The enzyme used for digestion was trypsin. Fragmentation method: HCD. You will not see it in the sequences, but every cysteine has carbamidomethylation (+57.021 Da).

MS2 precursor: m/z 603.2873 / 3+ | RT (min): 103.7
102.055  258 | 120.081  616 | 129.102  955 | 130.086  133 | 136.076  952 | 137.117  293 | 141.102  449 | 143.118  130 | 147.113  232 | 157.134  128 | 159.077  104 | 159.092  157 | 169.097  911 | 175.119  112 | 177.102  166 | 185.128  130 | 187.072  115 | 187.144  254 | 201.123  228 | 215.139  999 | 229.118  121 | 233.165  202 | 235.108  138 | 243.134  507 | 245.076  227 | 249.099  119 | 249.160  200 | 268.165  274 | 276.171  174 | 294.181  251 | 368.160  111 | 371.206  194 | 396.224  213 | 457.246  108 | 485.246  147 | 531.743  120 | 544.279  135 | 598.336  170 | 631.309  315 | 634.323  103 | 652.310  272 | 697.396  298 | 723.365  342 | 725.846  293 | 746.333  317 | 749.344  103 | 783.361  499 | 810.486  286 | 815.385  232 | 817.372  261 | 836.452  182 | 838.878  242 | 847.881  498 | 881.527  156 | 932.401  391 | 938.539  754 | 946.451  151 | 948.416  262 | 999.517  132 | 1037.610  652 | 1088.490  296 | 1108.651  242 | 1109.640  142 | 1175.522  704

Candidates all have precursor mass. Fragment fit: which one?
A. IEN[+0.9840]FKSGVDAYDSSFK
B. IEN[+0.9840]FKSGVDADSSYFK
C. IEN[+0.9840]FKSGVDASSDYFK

The answer is B. Matches (b and y ions) = 12 for A, 15 for B and 13 for C.

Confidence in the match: confident, 99%
Peak assignments: Imm-E 102.055 | Imm-F 120.081 | y1-H2O 129.102 | y1-NH3 130.086 | Imm-Y 136.076 | y1 147.113 | internal DA-CO 159.077 | internal DA 187.072 | a2 215.139 | b2 243.134 | internal EN[+0.9840] 245.076 | y2-H2O 276.171 | y2 294.181 | y3 457.246 | y4 544.279 | y5 631.309 | y12 2+ 652.310 | y13 2+ 725.846 | y6 746.333 | y14 2+ 783.361 | y7 817.372 | y15-H2O 2+ 838.878 | y15 2+ 847.881 | y8 932.401 | y10 1088.490 | y11 1175.522